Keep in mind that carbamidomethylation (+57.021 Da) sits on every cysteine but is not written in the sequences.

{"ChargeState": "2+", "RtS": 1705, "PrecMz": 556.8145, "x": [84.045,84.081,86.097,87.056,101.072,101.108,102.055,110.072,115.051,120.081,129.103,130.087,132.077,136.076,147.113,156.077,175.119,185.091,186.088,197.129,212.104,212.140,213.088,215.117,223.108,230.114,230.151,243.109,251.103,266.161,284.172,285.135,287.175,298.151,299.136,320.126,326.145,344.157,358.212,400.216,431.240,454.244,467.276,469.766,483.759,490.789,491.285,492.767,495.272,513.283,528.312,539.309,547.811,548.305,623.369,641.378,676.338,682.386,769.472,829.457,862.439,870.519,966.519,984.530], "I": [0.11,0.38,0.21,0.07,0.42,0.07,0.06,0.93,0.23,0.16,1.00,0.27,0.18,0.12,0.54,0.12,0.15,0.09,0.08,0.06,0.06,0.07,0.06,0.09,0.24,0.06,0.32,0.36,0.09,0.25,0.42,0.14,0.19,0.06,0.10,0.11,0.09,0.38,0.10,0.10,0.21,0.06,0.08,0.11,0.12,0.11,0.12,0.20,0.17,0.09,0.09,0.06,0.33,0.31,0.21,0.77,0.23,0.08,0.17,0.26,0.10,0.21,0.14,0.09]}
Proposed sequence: GGQTKPIFHK (confidence 0.99)
Mods: none | Cleavages seen: 7 of 9 | Protein match: 60S ribosomal protein L44 (Esi_0309_0038, D7FWP4) | Taxon: Ectocarpus siliculosus | Precursor neutral mass: 1111.614 Da | Specificity: one end was not made by the enzyme
Annotation: {"129.10": "y1-H2O", "110.07": "Imm-H", "641.38": "y5", "147.11": "y1", "284.17": "y2", "101.07": "Imm-Q", "84.08": "Imm-K-NH3", "344.16": "b4", "243.11": "b3", "547.81": "precursor-H2O(2+)", "230.15": "internal TK", "548.31": "precursor-NH3(2+)", "130.09": "y1-NH3", "829.46": "b8", "266.16": "y2-H2O", "115.05": "b2", "870.52": "y7", "86.10": "Imm-L/I", "431.24": "y3", "495.27": "internal PIFH", "769.47": "y6", "120.08": "Imm-F", "285.14": "internal FH", "966.52": "b9", "491.29": "y8-NH3(2+)", "483.76": "b9(2+)", "84.05": "Imm-Q-NH3", "490.79": "y8-H2O(2+)", "358.21": "internal PIF", "215.12": "a3", "326.15": "b4-H2O", "682.39": "b7", "186.09": "internal GQ", "212.14": "internal TK-H2O", "101.11": "Imm-K", "87.06": "a2", "454.24": "b5-H2O", "230.11": "internal QT", "212.10": "internal QT-H2O"}

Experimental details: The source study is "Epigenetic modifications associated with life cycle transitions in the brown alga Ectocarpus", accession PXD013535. Sample organism: Ectocarpus siliculosus. Sample details: strain: Ec32; material: histones from isolated nuclei; extract: acid-extracted histones, SDS-PAGE gel band, protease digest. The peptides come from proteins digested with trypsin. Acquired on Q Exactive HF-X with HCD.